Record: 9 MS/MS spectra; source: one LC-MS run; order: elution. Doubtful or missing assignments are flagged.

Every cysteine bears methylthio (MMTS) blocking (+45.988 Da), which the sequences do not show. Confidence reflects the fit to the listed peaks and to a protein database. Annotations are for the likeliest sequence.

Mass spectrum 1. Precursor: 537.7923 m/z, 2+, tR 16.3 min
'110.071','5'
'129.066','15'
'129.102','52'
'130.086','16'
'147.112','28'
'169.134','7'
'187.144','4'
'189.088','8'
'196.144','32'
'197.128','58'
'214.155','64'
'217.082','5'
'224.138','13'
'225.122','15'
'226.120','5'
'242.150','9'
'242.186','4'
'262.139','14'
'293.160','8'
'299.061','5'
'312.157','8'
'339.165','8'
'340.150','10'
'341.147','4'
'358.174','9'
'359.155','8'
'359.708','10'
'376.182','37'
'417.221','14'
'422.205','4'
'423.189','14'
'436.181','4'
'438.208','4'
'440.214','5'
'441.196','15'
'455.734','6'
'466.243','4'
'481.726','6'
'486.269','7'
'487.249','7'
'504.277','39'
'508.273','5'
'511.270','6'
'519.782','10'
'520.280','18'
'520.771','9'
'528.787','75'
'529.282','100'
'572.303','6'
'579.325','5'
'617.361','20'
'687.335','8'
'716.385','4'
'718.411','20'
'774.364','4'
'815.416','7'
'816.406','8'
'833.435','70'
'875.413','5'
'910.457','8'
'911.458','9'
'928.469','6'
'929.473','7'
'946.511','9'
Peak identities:
y1-H2O: 129.102
y1-NH3: 130.086
y1: 147.112
internal-DT-CO: 189.088
a2: 214.155
internal-DT: 217.082
b2-H2O: 224.138
b2-NH3: 225.122
b2: 242.150
internal-IK: 242.186
y2: 262.139
b3-H2O: 339.165
b3-NH3: 340.150
y3-H2O: 358.174
y3-NH3: 359.155
y6 2+: 359.708
y3: 376.182
y7 2+: 417.221
b4-H2O: 440.214
b4-NH3: 441.196
b8-H2O 2+: 455.734
y4-H2O: 486.269
y4-NH3: 487.249
y4: 504.277
parent-H2O 2+: 528.787
parent-NH3 2+: 529.282
y5: 617.361
y6: 718.411
y7-NH3: 816.406
y7: 833.435
b8-H2O: 910.457
b8: 928.469
b8 M+1: 929.473
y8: 946.511
Top candidate: QIDTIKNDK
Probability correct: 99%
Chemical formula: C45H79N13O17
Theoretical neutral mass: 1073.5717 Da
Error: -1.5 ppm
Bonds covered: 8 of 8
Stretches of unproven order: none

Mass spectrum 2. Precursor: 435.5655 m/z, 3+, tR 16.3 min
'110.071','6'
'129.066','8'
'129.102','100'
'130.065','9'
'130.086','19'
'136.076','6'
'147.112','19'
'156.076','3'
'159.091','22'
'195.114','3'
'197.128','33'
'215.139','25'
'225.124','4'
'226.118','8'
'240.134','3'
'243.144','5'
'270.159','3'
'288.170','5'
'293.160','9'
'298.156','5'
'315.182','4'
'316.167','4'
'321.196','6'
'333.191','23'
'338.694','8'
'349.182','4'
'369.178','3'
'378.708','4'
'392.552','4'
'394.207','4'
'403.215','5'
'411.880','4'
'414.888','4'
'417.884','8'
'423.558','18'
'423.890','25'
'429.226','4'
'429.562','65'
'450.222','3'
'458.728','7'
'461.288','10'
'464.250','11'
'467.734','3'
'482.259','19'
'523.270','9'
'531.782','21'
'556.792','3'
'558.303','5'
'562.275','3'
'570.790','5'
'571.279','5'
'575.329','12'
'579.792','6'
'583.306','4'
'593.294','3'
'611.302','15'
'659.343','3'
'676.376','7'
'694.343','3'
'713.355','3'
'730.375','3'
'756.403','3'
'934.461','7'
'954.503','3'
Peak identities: none made
Top candidate: not identified

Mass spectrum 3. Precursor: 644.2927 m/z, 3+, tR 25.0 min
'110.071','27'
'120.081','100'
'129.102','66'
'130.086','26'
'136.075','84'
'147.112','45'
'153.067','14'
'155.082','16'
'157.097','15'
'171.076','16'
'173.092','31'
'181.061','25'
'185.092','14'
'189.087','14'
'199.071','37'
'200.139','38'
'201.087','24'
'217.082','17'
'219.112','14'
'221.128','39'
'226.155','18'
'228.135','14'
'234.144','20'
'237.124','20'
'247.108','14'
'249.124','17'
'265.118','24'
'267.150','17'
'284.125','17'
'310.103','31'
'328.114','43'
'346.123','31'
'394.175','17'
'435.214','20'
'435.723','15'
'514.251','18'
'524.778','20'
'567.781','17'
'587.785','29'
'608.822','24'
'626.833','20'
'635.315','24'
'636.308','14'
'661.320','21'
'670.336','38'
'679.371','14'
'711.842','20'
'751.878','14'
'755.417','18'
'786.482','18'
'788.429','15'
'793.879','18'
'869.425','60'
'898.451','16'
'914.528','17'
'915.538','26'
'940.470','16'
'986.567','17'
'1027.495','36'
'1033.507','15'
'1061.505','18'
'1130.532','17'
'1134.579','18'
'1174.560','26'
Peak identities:
imm(H): 110.071
imm(F): 120.081
y1-H2O: 129.102
y1-NH3: 130.086
imm(Y): 136.075
y1: 147.112
a2: 189.087
b2-H2O: 199.071
b2: 217.082
internal-TF-CO: 221.128
y2: 234.144
internal-YT-CO: 237.124
internal-YT-H2O: 247.108
internal-TF: 249.124
internal-YT: 265.118
b3-H2O: 328.114
b3: 346.123
y7 2+: 435.214
y9 2+: 514.251
y10 2+: 587.785
y5: 635.315
y11 2+: 661.320
y12 2+: 711.842
y7: 869.425
y8: 940.470
y9: 1027.495
y10: 1174.560
Top candidate: [Formyl]-STEYTFFSAPHHTYSK
Probability correct: 90%
Chemical formula: C89H119N21O28
Theoretical neutral mass: 1929.8533 Da
Error: +1.5 ppm
Bonds covered: 11 of 15
Stretches of unproven order: S1-T2, P10-H11, H12-Y14

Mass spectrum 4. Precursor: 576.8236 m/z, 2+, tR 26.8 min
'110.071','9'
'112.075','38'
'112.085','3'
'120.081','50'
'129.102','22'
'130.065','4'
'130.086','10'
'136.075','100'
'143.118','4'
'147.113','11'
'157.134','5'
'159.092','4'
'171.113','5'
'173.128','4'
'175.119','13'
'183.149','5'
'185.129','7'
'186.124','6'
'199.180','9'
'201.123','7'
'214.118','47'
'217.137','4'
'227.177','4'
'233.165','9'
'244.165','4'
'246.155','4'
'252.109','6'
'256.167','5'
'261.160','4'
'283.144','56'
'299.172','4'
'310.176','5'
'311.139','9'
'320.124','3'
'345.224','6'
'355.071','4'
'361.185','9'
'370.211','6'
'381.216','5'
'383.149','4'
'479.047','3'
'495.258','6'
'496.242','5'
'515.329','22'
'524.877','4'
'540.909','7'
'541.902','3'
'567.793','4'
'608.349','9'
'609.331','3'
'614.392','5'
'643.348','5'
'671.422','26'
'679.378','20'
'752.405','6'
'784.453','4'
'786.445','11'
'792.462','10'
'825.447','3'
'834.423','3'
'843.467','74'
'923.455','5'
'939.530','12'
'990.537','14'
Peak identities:
imm(F): 120.081
y1-H2O: 129.102
y1-NH3: 130.086
imm(Y): 136.075
y1: 147.113
internal-IA-CO: 157.134
internal-IA: 185.129
a2: 186.124
b2: 214.118
internal-FI-CO: 233.165
internal-FI: 261.160
internal-ALN: 299.172
y2: 310.176
b3: 361.185
internal-ALNA: 370.211
y3: 381.216
y4: 495.258
y5: 608.349
y6: 679.378
y7: 792.462
b8: 843.467
y8: 939.530
Top candidate: [Formyl]-GKFIALNAYK
Probability correct: 80%

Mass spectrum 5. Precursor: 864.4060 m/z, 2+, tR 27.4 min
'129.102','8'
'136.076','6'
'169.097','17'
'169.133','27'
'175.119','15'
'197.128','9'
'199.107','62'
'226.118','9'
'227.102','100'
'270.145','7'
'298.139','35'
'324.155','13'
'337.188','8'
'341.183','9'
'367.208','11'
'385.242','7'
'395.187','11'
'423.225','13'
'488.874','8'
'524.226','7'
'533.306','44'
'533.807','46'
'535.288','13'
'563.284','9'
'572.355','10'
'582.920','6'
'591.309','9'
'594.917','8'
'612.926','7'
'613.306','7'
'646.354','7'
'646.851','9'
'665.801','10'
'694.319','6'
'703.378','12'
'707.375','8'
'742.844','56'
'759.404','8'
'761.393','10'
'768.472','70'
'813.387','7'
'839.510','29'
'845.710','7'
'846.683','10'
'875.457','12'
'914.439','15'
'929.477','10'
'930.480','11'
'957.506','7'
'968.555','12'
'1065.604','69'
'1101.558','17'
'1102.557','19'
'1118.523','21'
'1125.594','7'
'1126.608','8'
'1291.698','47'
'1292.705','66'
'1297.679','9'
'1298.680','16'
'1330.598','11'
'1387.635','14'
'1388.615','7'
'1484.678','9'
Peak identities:
a1: 129.102
imm(Y): 136.076
y1: 175.119
b2-H2O: 226.118
b2-NH3: 227.102
b3-NH3: 324.155
b3: 341.183
y4: 613.306
y11 2+: 665.801
y12 2+: 694.319
y13 2+: 742.844
y6: 813.387
y7: 914.439
y9: 1118.523
y11: 1330.598
y12: 1387.635
y13: 1484.678
Top candidate: K[Formyl]SPGPDGFTAEFYQR
Probability correct: 40%
Could also be: KS[Formyl]PGPDGFTAEFYQR 40%; [Formyl]-KSPGPDGFTAEFYQR 10%
Same sequence; the site is what is uncertain.

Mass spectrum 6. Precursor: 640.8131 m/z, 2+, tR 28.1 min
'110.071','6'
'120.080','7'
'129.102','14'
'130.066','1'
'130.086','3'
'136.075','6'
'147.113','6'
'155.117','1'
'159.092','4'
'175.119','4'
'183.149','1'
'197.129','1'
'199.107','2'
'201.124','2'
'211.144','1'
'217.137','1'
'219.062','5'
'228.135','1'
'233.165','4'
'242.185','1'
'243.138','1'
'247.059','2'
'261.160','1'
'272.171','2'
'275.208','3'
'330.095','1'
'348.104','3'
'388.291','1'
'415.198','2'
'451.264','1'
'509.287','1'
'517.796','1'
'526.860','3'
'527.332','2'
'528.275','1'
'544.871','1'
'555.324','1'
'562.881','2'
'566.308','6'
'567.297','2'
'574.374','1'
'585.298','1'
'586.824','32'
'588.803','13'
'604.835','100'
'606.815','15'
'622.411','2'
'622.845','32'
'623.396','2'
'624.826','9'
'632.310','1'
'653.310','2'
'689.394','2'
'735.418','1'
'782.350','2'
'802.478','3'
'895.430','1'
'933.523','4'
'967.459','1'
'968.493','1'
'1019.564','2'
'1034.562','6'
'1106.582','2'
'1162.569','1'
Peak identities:
y1-H2O: 129.102
y1-NH3: 130.086
y1: 147.113
imm(W): 159.092
a2: 219.062
b2: 247.059
y2: 275.208
b3-H2O: 330.095
b3: 348.104
y3: 388.291
y8 2+: 517.796
y9 2+: 566.308
y4: 574.374
parent-NH3 2+: 632.310
y5: 689.394
y6: 802.478
y7: 933.523
y8: 1034.562
Top candidate: CPTMIDWIKK
Probability correct: 90%
Chemical formula: C57H93N13O14S3
Theoretical neutral mass: 1279.6127 Da
Error: -0.8 ppm
Bonds covered: 9 of 9
Stretches of unproven order: none

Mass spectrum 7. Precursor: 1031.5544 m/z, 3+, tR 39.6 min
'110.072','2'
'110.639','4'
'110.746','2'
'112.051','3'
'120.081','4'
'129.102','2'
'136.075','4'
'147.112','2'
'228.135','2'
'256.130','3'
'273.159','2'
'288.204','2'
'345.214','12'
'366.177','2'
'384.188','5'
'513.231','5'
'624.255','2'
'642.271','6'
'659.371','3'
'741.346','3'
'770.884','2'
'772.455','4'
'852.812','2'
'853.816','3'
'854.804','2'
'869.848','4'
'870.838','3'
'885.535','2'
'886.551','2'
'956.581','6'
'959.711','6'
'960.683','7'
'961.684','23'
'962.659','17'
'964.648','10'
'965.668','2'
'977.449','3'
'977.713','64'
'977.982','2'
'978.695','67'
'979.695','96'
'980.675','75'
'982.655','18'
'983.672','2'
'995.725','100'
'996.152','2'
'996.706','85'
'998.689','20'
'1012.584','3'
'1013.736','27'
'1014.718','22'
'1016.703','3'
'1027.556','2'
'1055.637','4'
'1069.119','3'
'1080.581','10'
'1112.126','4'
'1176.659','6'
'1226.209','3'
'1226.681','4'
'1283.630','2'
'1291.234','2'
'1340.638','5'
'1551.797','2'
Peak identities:
y1-H2O: 129.102
y1: 147.112
a2: 228.135
b2: 256.130
y3: 345.214
b3-H2O: 366.177
b3: 384.188
b4: 513.231
b5-H2O: 624.255
b5: 642.271
y6: 659.371
b6: 741.346
y7: 772.455
y8: 885.535
y9: 956.581
y10: 1055.637
y21 2+: 1112.126
y22 2+: 1176.659
y23 2+: 1226.209
b11: 1340.638
Top candidate: [Formyl]-LNQEEVESLNRPITGSEIVAIINSLPTK
Probability correct: 35%

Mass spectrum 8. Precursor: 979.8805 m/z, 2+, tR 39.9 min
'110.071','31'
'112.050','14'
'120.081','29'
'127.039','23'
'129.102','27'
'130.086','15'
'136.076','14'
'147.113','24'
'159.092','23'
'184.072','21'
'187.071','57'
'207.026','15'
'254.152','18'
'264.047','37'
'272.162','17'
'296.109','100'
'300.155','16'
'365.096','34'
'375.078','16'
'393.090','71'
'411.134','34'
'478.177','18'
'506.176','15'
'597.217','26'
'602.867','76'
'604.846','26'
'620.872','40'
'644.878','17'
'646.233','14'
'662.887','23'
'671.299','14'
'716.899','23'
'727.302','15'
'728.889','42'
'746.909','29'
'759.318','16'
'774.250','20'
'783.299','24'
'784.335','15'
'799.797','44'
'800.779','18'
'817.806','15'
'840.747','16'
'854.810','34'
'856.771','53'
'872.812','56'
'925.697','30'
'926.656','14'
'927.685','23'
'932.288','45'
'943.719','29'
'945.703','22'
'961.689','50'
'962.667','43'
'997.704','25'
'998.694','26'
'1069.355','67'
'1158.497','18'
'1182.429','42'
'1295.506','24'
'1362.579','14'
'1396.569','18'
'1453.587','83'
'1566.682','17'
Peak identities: none made
Top candidate: unassigned

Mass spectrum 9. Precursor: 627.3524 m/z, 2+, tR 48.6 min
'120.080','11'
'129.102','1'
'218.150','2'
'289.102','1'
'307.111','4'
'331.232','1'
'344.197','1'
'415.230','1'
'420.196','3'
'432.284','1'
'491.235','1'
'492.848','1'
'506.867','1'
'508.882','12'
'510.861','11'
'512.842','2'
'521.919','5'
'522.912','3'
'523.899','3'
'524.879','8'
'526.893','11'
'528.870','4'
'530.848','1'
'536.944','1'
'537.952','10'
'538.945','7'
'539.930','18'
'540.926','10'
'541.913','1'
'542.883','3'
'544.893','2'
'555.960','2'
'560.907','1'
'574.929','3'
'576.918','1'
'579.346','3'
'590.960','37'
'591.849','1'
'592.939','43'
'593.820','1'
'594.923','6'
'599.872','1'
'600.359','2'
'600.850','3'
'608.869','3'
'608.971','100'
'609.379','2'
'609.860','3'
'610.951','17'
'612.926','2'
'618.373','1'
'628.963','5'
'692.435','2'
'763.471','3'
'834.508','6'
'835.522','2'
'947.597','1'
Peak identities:
imm(F): 120.080
y1-H2O: 129.102
y2: 218.150
b2-H2O: 289.102
b2: 307.111
y3: 331.232
b3: 420.196
y4: 432.284
b4: 491.235
y5: 579.346
y6: 692.435
y7: 763.471
y8: 834.508
y9: 947.597
Top candidate: [Formyl]-MFIAALFTIAK
Probability correct: 40%

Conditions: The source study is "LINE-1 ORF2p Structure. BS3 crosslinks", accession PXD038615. The origin of the sample is Homo sapiens. Recorded for this sample: material: purified full-length ORF2p protein; treatment: BS3 cross-linker. Proteolysis was carried out with trypsin. Spectra were recorded on Orbitrap Exploris 480 using HCD fragmentation.